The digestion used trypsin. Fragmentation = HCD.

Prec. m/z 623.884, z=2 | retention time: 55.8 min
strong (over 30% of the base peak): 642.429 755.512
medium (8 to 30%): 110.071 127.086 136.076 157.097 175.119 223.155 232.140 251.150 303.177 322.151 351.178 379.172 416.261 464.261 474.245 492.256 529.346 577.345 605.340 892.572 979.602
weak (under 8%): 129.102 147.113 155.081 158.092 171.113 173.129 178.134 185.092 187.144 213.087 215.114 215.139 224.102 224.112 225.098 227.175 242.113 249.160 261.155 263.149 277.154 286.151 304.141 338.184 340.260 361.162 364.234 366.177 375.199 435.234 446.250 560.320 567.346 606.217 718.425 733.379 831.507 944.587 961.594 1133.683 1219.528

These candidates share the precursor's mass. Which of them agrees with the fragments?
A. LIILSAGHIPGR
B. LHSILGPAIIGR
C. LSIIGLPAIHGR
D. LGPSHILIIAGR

Answer: D, LGPSHILIIAGR. For the b and y ions, the match counts are 6 for A, 8 for B, 4 for C and 17 for D.

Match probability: 0.99
Fragment matches: Imm-H at 110.071, internal-GP-CO at 127.086, internal-GP at 155.081, internal-PS-CO at 157.097, y1-NH3 at 158.092, b2 at 171.113, y1 at 175.119, internal-PS at 185.092, y2-NH3 at 215.114, internal-HI-CO at 223.155, internal-GPS-H2O at 224.102, internal-SH at 225.098, internal-IL at 227.175, y2 at 232.140, internal-GPS at 242.113, internal-HI at 251.150, y3-NH3 at 286.151, y3 at 303.177, internal-PSH-H2O at 304.141, internal-PSH at 322.151, internal-SHI at 338.184, internal-ILI at 340.260, internal-HIL at 364.234, internal-GPSH at 379.172, y4 at 416.261, internal-PSHI at 435.234, a5 at 464.261, b5-H2O at 474.245, b5 at 492.256, y5 at 529.346, y11 2+ at 567.346, a6 at 577.345, b6 at 605.340, y6 at 642.429, b7 at 718.425, y7 at 755.512, b8 at 831.507, y8 at 892.572, b9 at 944.587, y9-H2O at 961.594, y9 at 979.602, y11 at 1133.683